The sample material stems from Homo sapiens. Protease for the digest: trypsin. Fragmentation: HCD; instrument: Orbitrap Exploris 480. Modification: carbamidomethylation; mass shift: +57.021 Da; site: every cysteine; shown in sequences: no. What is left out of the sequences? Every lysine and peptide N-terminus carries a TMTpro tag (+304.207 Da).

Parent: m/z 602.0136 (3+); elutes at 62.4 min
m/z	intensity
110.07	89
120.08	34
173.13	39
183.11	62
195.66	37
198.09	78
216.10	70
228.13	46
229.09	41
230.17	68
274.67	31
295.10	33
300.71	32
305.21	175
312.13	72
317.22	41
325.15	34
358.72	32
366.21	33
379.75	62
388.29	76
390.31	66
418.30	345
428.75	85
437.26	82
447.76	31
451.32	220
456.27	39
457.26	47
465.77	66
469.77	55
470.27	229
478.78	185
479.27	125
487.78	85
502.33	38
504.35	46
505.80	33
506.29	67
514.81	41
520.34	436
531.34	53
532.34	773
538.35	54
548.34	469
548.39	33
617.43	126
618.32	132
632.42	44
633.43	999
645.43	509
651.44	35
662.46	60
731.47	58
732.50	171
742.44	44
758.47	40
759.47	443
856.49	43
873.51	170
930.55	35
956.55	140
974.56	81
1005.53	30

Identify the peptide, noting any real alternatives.
LNLNNTVLS(+79.97)K
Probability correct: 99%

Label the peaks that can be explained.
198.09 int NT-H2O; 216.10 int NT; 228.13 int NL; 229.09 int NN; 305.21 tag ion; 317.22 y3-H3PO4 2+; 366.21 y3 2+; 390.31 a1; 418.30 b1; 451.32 y1; 457.26 y5-H2O 2+; 504.35 a2; 520.34 y2-H3PO4; 532.34 b2; 617.43 a3; 618.32 y2; 633.43 y3-H3PO4; 645.43 b3; 731.47 a4; 732.50 y4-H3PO4; 742.44 b4-NH3; 759.47 b4; 856.49 b5-NH3; 873.51 b5; 956.55 b6-H2O; 974.56 b6

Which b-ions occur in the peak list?
b1, b2, b3, b4, b5 and b6.